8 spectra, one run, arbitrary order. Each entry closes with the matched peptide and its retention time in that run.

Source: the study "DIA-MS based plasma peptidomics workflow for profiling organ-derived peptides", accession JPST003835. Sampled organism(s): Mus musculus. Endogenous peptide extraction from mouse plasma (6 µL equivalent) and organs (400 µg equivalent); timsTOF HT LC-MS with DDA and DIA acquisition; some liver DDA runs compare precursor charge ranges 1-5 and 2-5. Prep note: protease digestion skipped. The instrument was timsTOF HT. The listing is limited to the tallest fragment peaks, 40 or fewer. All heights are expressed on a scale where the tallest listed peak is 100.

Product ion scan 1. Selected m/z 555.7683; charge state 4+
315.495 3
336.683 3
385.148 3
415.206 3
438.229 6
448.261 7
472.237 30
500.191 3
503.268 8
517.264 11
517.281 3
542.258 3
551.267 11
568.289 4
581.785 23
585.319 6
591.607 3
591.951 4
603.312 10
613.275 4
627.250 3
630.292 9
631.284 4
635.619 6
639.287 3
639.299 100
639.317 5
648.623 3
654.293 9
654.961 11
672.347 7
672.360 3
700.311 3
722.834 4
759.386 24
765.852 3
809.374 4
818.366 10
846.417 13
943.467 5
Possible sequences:
1. ARERFSQSAEDPSSSHMGIK 99%
Fragment annotation:
| m/z | ion |
|---|---|
| 336.683 | y6^2 |
| 438.229 | b7^2 |
| 448.261 | y4 |
| 472.237 | y9^2 |
| 517.264 | b9^2 |
| 551.267 | precursor-H2O^4 |
| 568.289 | y5-NH3 |
| 581.785 | b10^2 |
| 585.319 | y5 |
| 591.607 | b16^3 |
| 630.292 | b11-H2O^2 |
| 639.299 | b11^2 |
| 654.293 | b18^3 |
| 672.347 | y6 |
| 722.834 | b13-NH3^2 |
| 759.386 | y7 |
| 765.852 | b14-H2O^2 |
| 809.374 | b15-H2O^2 |
| 818.366 | b15^2 |
| 846.417 | y8 |
| 943.467 | y9 |
RT: 10.0 min

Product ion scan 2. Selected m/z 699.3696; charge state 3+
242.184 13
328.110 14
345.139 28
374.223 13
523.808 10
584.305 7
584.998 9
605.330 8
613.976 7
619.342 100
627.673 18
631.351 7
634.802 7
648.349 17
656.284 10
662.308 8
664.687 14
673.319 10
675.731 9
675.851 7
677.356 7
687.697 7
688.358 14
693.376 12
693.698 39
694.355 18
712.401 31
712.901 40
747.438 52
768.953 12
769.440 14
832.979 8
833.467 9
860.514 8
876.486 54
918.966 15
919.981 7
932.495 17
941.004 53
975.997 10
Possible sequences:
1. SQESQIKSYGQLKSSGQLK 99%
Fragment annotation:
| m/z | ion |
|---|---|
| 328.110 | b3-NH3 |
| 345.139 | b3 |
| 374.223 | y7^2 |
| 619.342 | y6 |
| 627.673 | y17^3 |
| 648.349 | y12^2 |
| 656.284 | b6-NH3 |
| 673.319 | b6 |
| 693.376 | precursor-H2O^3 |
| 693.698 | precursor-NH3^3 |
| 712.401 | y13^2 |
| 712.901 | y13^2 isotope |
| 747.438 | y7 |
| 768.953 | y14^2 |
| 832.979 | y15^2 |
| 860.514 | y8 |
| 876.486 | y16^2 |
| 918.966 | b17^2 |
| 932.495 | y17-NH3^2 |
| 941.004 | y17^2 |
RT: 12.8 min

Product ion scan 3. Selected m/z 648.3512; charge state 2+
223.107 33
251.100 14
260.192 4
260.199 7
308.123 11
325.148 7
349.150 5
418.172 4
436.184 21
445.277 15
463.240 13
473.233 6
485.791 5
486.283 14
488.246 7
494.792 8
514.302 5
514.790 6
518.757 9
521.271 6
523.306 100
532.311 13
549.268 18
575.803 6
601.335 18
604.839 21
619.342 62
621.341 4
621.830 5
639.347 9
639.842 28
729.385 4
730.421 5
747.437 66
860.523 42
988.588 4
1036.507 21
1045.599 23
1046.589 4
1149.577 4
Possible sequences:
1. SYGQLKSSGQLK 99%
Fragment annotation:
| m/z | ion |
|---|---|
| 223.107 | a2 |
| 251.100 | b2 |
| 260.199 | y2 |
| 308.123 | b3 |
| 349.150 | int YGQ |
| 418.172 | b4-H2O |
| 436.184 | b4 |
| 445.277 | y4 |
| 485.791 | y9-H2O^2 |
| 486.283 | y9-NH3^2 |
| 494.792 | y9^2 |
| 514.302 | y5-H2O |
| 514.790 | y10-NH3^2 |
| 518.757 | b10^2 |
| 521.271 | a5 |
| 523.306 | y10^2 |
| 532.311 | y5 |
| 549.268 | b5 |
| 601.335 | y6-H2O |
| 604.839 | y11^2 |
| 619.342 | y6 |
| 639.347 | precursor-H2O^2 |
| 639.842 | precursor-NH3^2 |
| 730.421 | y7-NH3 |
| 747.437 | y7 |
| 860.523 | y8 |
| 988.588 | y9 |
| 1036.507 | b10 |
| 1045.599 | y10 |
| 1149.577 | b11 |
RT: 8.9 min

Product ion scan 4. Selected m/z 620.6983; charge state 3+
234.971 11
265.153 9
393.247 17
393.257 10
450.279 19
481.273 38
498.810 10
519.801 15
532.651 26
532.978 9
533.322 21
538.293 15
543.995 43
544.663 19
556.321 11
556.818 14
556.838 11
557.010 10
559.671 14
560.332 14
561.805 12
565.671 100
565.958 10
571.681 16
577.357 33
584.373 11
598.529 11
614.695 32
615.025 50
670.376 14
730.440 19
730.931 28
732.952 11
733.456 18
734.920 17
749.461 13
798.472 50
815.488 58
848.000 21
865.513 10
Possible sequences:
1. MVGLKKKNPDEVKKVF 99%
Fragment annotation:
| m/z | ion |
|---|---|
| 265.153 | y2 |
| 393.247 | y3 |
| 393.257 | b7^2 |
| 450.279 | b8^2 |
| 481.273 | y8^2 |
| 498.810 | b9^2 |
| 538.293 | y9^2 |
| 543.995 | y14^3 |
| 556.321 | b10^2 |
| 556.818 | b10^2 isotope |
| 614.695 | precursor-H2O^3 |
| 615.025 | precursor-NH3^3 |
| 670.376 | b12^2 |
| 730.440 | y12^2 |
| 749.461 | y6 |
| 798.472 | b14^2 |
| 815.488 | y14^2 |
| 848.000 | b15^2 |
RT: 12.8 min

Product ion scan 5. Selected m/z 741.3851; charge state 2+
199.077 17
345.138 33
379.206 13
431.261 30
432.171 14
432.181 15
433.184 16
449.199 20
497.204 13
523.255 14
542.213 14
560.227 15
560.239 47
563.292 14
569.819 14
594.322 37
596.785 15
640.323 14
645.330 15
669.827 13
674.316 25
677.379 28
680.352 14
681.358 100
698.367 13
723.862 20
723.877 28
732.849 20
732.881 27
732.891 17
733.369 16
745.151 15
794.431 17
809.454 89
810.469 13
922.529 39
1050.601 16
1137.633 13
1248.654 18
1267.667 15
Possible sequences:
1. SQESQIKSYGQVK 99%
Fragment annotation:
| m/z | ion |
|---|---|
| 345.138 | b3 |
| 431.261 | y4 |
| 432.171 | b4 |
| 542.213 | b5-H2O |
| 560.227 | b5 |
| 594.322 | y5 |
| 681.358 | y6 |
| 732.881 | precursor-NH3^2 |
| 809.454 | y7 |
| 922.529 | y8 |
| 1050.601 | y9 |
| 1137.633 | y10 |
| 1248.654 | y11-H2O |
RT: 8.7 min

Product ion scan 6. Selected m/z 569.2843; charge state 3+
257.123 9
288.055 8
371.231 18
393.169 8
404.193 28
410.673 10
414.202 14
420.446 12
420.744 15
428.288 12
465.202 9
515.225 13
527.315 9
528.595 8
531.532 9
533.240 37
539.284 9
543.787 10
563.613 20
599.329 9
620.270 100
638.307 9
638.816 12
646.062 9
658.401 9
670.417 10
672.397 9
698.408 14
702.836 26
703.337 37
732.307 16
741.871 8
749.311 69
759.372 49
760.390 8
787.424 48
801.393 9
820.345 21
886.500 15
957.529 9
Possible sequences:
1. STLEKLDVAESEFTH 99%
Fragment annotation:
| m/z | ion |
|---|---|
| 257.123 | y2 |
| 371.231 | int LEK |
| 404.193 | y3 |
| 410.673 | y7^2 |
| 515.225 | y4-H2O |
| 533.240 | y4 |
| 543.787 | b10^2 |
| 563.613 | precursor-NH3^3 |
| 620.270 | y5 |
| 638.307 | y11^2 |
| 672.397 | b6 |
| 702.836 | y12^2 |
| 703.337 | y12^2 isotope |
| 749.311 | y6 |
| 759.372 | y13^2 |
| 787.424 | b7 |
| 801.393 | y14-NH3^2 |
| 820.345 | y7 |
| 886.500 | b8 |
| 957.529 | b9 |
RT: 26.3 min

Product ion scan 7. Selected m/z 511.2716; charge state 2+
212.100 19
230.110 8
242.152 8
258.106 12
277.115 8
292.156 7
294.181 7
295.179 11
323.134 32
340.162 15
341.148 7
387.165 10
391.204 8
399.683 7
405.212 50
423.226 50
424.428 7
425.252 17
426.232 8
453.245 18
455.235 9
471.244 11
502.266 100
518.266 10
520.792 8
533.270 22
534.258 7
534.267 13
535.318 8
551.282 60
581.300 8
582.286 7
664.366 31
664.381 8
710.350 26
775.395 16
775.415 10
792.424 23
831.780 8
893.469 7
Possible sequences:
1. QTQIQEFK 99%
Fragment annotation:
| m/z | ion |
|---|---|
| 212.100 | b2-H2O |
| 230.110 | b2 |
| 242.152 | int QI |
| 258.106 | int QE |
| 277.115 | int EF |
| 294.181 | y2 |
| 340.162 | b3-H2O |
| 341.148 | b3-NH3 |
| 405.212 | y3-H2O |
| 423.226 | y3 |
| 453.245 | b4-H2O |
| 502.266 | precursor-H2O^2 |
| 533.270 | y4-H2O |
| 534.258 | y4-NH3 |
| 551.282 | y4 |
| 581.300 | b5-H2O |
| 582.286 | b5-NH3 |
| 664.366 | y5 |
| 710.350 | b6-H2O |
| 775.395 | y6-NH3 |
| 792.424 | y6 |
| 893.469 | y7 |
RT: 12.2 min

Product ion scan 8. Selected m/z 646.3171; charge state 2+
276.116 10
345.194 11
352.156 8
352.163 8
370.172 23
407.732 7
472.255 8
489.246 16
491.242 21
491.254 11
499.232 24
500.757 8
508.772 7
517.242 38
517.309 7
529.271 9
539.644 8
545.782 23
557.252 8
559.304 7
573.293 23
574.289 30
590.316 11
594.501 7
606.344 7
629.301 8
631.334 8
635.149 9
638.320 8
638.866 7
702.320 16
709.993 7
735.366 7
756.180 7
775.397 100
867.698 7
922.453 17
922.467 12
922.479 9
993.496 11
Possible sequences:
1. SGGPAFGQVKSQE 99%
Fragment annotation:
| m/z | ion |
|---|---|
| 276.116 | y2 |
| 352.163 | b5-H2O |
| 370.172 | b5 |
| 489.246 | a6 |
| 491.242 | y4 |
| 499.232 | b6-H2O |
| 517.242 | b6 |
| 545.782 | y10^2 |
| 573.293 | y5-NH3 |
| 574.289 | y11^2 |
| 590.316 | y5 |
| 702.320 | b8 |
| 775.397 | y7 |
| 922.467 | y8 |
| 993.496 | y9 |
RT: 12.6 min